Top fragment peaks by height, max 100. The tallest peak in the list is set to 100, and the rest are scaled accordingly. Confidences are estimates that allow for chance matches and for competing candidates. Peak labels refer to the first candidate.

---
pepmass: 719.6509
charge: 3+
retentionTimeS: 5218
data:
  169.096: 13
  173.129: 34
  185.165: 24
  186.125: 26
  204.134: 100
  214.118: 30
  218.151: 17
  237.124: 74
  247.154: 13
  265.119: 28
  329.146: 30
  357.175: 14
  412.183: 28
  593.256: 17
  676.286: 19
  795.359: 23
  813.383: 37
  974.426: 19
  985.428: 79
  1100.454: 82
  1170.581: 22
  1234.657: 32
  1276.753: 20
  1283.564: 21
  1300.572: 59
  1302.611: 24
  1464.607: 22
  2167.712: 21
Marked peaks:
- 218.151: y(2) +AK
- 813.383: y(7)
- 985.428: y(9) +GD
- 1100.454: y(10) +D
- 1300.572: y(12) +SI
- 214.118: b(2) +(+57.02)-VG
- 329.146: b(3) +D
- 593.256: b(5) +TY
- 1283.564: y(12)-NH3
- 412.183: b(4)-H2O
- 676.286: b(6)-H2O
- 186.125: a(2)
- 237.124: int. TY-CO
- 265.119: int. TY
Proposed sequence: (+57.02)-VGDTYTYSIDGDSNQHEAK
Confidence in the match: 0.40
Precursor neutral mass: 2155.931 Da

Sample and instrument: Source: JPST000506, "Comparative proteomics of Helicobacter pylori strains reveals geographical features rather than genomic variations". Sample conditions: organism: Helicobacter pylori. The peptides result from digestion with trypsin.